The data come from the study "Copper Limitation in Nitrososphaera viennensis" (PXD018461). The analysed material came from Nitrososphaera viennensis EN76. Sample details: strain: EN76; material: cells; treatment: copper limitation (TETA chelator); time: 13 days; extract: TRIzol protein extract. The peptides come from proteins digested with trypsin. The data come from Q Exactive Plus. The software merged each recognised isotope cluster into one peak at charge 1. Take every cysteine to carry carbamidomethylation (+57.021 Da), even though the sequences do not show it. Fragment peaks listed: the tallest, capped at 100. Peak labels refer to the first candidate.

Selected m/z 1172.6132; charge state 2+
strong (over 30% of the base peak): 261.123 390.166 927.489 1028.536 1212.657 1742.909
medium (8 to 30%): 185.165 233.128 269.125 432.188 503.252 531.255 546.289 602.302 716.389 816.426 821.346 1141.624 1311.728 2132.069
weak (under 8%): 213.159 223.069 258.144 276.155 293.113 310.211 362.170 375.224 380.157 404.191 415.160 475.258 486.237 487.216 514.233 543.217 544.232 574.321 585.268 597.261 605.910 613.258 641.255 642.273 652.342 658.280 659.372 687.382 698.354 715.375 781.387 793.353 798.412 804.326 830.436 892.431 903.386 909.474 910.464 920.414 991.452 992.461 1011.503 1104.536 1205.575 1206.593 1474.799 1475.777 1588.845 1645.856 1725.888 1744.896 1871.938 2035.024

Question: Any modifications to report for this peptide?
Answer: No, nothing to report.

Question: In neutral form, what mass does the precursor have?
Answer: 2343.212 Da, calculated as (m/z − 1.00728) × 2.

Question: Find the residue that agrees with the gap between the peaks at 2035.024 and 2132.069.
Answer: A gap of 97.045 fits proline (P), residue mass 97.053.

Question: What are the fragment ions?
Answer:
* 185.165 = a2
* 213.159 = b2
* 233.128 = PY-CO internal
* 258.144 = y2-H2O
* 261.123 = PY internal
* 269.125 = PGN internal
* 276.155 = y2
* 293.113 = YE internal
* 310.211 = b3
* 375.224 = y3
* 390.166 = PYE internal
* 432.188 = PGNY internal
* 487.216 = PYEP internal
* 531.255 = PGNYV internal
* 546.289 = y5
* 658.280 = PYEPGN internal
* 659.372 = y6
* 716.389 = y7
* 830.436 = y8
* 909.474 = y9-H2O
* 910.464 = y9-NH3
* 927.489 = y9
* 1011.503 = y10-NH3
* 1028.536 = y10
* 1141.624 = y11
* 1212.657 = y12
* 1311.728 = y13
* 1474.799 = y14
* 1588.845 = y15
* 1645.856 = y16
* 1725.888 = y17-NH3
* 1742.909 = y17
* 1871.938 = y18
* 2035.024 = y19
* 2132.069 = y20

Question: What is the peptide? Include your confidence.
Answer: LVPYEPGNYVALTPNGIGNVEK, 99%

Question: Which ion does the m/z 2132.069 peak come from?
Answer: Peak m/z 2132.069 -> y20: the last 20 residues (PYEPGNYVALTPNGIGNVEK), charge 1+.